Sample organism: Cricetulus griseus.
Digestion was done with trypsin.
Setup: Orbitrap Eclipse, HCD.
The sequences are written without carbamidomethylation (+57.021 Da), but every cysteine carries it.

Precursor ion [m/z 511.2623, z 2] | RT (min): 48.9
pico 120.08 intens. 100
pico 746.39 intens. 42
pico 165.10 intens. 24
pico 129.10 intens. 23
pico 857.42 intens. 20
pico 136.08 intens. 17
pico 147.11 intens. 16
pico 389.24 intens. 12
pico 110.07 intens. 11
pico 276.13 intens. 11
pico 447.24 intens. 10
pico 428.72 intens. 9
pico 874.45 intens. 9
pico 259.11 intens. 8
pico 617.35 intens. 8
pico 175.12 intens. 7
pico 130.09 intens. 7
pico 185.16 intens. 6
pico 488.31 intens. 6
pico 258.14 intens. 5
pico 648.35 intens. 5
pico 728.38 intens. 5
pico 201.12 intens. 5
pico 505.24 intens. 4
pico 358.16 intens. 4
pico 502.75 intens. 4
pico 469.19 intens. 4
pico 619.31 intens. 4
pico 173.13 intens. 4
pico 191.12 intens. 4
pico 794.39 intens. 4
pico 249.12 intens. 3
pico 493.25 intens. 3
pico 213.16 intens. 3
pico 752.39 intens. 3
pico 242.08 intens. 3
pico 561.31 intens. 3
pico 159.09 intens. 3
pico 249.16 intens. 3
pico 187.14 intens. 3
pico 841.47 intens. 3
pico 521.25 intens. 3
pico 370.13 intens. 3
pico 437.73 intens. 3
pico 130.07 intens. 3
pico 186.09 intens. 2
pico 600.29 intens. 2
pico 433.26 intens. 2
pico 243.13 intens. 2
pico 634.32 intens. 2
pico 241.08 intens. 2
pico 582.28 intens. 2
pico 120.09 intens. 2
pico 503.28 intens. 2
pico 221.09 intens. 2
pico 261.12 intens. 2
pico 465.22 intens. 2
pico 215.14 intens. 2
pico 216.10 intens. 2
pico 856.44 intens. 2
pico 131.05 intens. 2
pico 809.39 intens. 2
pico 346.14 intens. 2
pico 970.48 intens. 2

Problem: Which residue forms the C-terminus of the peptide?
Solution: K, that is, lysine.

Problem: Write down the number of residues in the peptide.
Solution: 8 residues long.

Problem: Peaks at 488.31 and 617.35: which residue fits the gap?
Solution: Gap 129.04: glutamate (E), residue mass 129.04.

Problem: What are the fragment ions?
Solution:
147.11 → y1
389.24 → y3
488.31 → y4
617.35 → y5
746.39 → y6
874.45 → y7
437.73 → y7++
276.13 → b2
129.10 → y1-H2O
130.09 → y1-NH3
258.14 → y2-H2O
728.38 → y6-H2O
856.44 → y7-H2O
857.42 → y7-NH3
428.72 → y7-H2O++
259.11 → b2-NH3
502.75 → p-NH3++
185.16 → internal VL-CO
213.16 → internal VL
215.14 → internal LE-CO
243.13 → internal LE
358.16 → internal EEV
120.08 → immonium F

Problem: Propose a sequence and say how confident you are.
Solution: {"FQEEVLEK": "99%"}

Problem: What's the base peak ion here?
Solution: The signal at m/z 120.08 corresponds to immonium F, namely the immonium ion of phenylalanine.

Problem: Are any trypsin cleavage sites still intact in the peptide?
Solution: No site was missed.

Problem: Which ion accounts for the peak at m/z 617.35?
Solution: The signal at m/z 617.35 corresponds to y5, namely the last 5 residues (EVLEK), charge 1+.